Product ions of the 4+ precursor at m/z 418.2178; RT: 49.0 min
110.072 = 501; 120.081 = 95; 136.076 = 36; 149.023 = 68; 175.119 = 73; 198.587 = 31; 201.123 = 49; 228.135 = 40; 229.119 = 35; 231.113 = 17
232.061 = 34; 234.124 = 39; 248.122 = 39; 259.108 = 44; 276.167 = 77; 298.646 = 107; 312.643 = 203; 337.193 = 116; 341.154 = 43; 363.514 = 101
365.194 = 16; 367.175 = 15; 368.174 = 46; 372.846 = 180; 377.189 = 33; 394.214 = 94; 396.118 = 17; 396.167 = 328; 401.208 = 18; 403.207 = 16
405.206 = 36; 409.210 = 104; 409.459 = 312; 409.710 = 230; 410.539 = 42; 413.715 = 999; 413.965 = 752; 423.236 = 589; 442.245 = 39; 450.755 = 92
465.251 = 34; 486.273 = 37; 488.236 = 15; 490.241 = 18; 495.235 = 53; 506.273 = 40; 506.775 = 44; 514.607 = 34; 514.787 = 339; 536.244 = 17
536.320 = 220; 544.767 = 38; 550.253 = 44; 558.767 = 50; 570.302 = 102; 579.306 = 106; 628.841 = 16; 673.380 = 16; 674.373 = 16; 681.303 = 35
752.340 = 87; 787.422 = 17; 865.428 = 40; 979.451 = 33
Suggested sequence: (+42.01)-SFHVEGALNHIFTR
Confidence: 0.99
Modified residues: acetylation on the N-terminus
Formula: C76H112N22O21
Theoretical neutral mass: 1668.8372 Da
Precursor mass error: +2.9 ppm
Backbone bonds with an ion: 12 of 13
Protein's organism: Homo sapiens
Fragment assignments: y(1) 175.119 | y(2) 276.167 | y(3) 423.236 | y(4) 536.320 | y(5) 673.380 | y(5)++ 337.193 | y(6) 787.422 | y(6)++ 394.214 | y(7)++ 450.755 | y(8)++ 486.273 | y(9)++ 514.787 | y(10)++ 579.306 | y(11)++ 628.841 | y(12)+++ 465.251 | y(7)-NH3++ 442.245 | y(9)-NH3++ 506.273 | y(10)-H2O++ 570.302 | b(2)-H2O 259.108 | b(3)-H2O 396.167 | b(3)-H2O++ 198.587 | b(4)-H2O 495.235 | b(4)-H2O++ 248.122 | b(5)-H2O++ 312.643 | b(6)-H2O 681.303 | b(6)-H2O++ 341.154 | b(7)-H2O 752.340 | b(8)-H2O 865.428 | b(9)-H2O++ 490.241 | b(10)-H2O++ 558.767 | precursor-H2O++++ 413.715 | precursor-NH3++++ 413.965 | int VE-CO 201.123 | int LN 228.135 | int VE 229.119 | int LNH 365.194 | immonium H 110.072 | immonium F 120.081 | y(9)-NH3++ 13C 506.775

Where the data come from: The origin of the sample is Homo sapiens. enzyme=trypsin. Peptide fragmentation: HCD.